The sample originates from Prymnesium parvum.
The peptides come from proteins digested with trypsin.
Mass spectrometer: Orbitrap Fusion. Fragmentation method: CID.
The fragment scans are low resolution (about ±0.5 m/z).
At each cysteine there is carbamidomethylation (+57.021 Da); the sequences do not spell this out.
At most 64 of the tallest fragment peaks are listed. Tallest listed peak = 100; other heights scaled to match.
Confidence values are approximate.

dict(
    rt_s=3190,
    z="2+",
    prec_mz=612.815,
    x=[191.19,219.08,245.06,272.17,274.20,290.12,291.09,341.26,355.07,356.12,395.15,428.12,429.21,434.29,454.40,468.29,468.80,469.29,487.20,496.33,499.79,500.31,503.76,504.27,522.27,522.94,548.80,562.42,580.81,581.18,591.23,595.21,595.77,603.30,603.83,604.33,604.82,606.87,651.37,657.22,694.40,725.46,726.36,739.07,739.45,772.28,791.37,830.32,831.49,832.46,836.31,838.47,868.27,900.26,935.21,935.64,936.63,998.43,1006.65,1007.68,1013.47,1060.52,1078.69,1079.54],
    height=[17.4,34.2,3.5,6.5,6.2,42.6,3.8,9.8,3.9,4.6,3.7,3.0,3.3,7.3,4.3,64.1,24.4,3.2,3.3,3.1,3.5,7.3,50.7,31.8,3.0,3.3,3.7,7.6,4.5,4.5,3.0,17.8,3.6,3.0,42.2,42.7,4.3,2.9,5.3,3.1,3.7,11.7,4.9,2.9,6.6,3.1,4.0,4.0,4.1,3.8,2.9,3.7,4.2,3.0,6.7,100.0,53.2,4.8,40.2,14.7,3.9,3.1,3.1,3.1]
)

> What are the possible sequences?
SMAPIYQSTVK, probability 99%

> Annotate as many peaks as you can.
191.19  a2
219.08  b2
272.17  b3-H2O
290.12  b3
434.29  y4
468.29  y8 2+
500.31  b5
503.76  y9 2+
562.42  y5
603.83  precursor-H2O 2+
725.46  y6
726.36  y6 13C
791.37  b7
838.47  y7
935.64  y8
936.63  y8 13C
1006.65  y9
1007.68  y9 13C
1060.52  b10-H2O
1078.69  b10

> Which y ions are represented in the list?
y4, y5, y6, y7, y8 and y9.